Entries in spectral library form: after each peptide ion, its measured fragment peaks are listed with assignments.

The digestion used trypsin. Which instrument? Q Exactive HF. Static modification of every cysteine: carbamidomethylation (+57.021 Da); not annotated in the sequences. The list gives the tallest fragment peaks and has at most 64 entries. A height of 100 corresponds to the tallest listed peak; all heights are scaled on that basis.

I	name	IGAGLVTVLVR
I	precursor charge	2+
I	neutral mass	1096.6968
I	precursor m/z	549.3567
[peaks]
(143.117,8) (a2)
(171.112,57) (b2)
(175.118,45) (y1)
(185.164,8)
(197.127,13)
(199.179,11)
(201.122,7) (internal VT)
(215.139,7)
(242.149,21) (b3)
(271.175,29) (a4)
(299.170,40) (b4)
(384.258,13)
(387.270,7) (y3)
(398.239,6)
(486.337,7) (y4)
(587.385,94) (y5)
(686.453,100) (y6)
(799.539,19) (y7)
(856.558,59) (y8)
(927.596,22) (y9)
(984.615,79) (y10)
Probability correct: 0.99